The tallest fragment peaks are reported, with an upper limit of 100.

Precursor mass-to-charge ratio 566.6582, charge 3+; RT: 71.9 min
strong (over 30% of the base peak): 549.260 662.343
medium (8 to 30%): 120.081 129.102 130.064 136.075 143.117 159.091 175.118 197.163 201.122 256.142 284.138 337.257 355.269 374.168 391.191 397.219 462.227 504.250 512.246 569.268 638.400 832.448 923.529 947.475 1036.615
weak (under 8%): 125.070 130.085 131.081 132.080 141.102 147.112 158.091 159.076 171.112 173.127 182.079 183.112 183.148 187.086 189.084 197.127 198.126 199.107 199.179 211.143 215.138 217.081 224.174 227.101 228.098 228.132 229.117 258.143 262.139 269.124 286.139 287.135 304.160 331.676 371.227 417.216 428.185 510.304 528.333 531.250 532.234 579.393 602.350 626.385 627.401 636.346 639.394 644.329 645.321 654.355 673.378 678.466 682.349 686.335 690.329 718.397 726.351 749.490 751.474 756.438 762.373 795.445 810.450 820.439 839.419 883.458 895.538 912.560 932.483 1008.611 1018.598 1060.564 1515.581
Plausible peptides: {"KLLPWIDGLLSASER": "99%"}
PTMs: none
Mass error: +0.9 ppm
Bonds covered: 11 of 14
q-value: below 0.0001
Protein match: fructose-bisphosphate aldolase (FbaC2, Q84X64)
Residues: 170-184
Protein's organism: Phaeodactylum tricornutum
Observed mass: 1696.953 Da
Fragment annotation: 175.118 = y1 | 304.160 = y2 | 391.191 = y3 | 462.227 = y4 | 549.260 = y5 | 662.343 = y6 | 331.676 = y6 2+ | 832.448 = y8 | 947.475 = y9 | 1060.564 = y10 | 355.269 = b3 | 638.400 = b5 | 923.529 = b8 | 1036.615 = b9 | 158.091 = y1-NH3 | 287.135 = y2-NH3 | 374.168 = y3-NH3 | 531.250 = y5-H2O | 532.234 = y5-NH3 | 644.329 = y6-H2O | 645.321 = y6-NH3 | 224.174 = b2-H2O | 337.257 = b3-H2O | 1018.598 = b9-H2O | 895.538 = a8 | 131.081 = int(SA-CO) | 143.117 = int(GL-CO) | 159.076 = int(SA) | 171.112 = int(GL) | 173.127 = int(LS-CO) | 183.112 = int(LS-H2O) | 183.148 = int(LP-CO) | 201.122 = int(LS) | 211.143 = int(LP) | 217.081 = int(SE) | 229.117 = int(ID) | 256.142 = int(PW-CO) | 284.138 = int(PW) | 286.139 = int(IDG) | 371.227 = int(GLLS) | 397.219 = int(LPW) | 510.304 = int(LLPW) | 512.246 = int(PWID) | 569.268 = int(PWIDG) | 682.349 = int(PWIDGL) | 159.091 = imm(W)

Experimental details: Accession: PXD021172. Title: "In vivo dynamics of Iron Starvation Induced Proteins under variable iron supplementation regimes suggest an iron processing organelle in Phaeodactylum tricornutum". This one is from Phaeodactylum tricornutum. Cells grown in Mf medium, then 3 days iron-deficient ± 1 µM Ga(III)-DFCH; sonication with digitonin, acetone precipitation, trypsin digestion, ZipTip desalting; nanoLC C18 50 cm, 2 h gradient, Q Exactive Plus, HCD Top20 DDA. Recorded for this sample: material: cells. The enzyme used for digestion was trypsin. MS instrument: Q Exactive Plus.